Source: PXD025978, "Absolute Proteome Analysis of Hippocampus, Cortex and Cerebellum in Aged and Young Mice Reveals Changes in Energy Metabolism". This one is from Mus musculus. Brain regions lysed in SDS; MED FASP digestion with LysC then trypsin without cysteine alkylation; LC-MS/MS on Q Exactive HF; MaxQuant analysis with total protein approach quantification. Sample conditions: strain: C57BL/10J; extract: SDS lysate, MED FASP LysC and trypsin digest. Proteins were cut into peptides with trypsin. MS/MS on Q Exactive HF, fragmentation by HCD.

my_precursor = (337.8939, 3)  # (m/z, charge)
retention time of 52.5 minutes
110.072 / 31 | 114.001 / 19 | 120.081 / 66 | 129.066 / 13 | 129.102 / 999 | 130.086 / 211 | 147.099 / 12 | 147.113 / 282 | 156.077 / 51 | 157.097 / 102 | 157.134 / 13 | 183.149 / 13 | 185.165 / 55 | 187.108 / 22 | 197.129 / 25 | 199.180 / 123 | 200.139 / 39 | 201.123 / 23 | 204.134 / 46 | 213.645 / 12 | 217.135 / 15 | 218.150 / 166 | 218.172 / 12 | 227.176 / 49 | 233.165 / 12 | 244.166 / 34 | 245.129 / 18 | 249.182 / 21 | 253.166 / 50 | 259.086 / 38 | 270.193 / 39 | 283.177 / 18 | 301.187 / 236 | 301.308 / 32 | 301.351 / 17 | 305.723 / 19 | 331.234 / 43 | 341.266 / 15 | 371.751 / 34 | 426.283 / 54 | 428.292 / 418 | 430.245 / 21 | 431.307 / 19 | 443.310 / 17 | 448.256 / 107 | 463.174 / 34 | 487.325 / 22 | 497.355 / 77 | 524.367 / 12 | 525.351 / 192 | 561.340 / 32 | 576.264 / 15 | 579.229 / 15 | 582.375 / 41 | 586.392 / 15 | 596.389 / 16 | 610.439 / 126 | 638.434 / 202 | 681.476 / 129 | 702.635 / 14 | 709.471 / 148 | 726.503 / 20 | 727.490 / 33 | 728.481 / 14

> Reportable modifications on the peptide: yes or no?
No, none.

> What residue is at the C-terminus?
Lysine, i.e. K.

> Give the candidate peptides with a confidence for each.
GVLRVGVLAK (high, 99%)

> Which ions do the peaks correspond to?
129.10 → a2
428.29 → y8++
147.11 → y1
130.09 → y1-NH3
525.35 → b5
218.15 → y2
157.10 → b2
497.36 → a5
426.28 → b4
331.23 → y3
582.38 → b6
270.19 → LR internal
200.14 → y2-H2O
244.17 → y5++
371.75 → y7++
201.12 → y2-NH3
487.33 → y5
283.18 → b6-NH3++
586.39 → y6
213.65 → b4++

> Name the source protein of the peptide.
Zinc finger RNA-binding protein (Zfr, O88532), residues 787 to 796.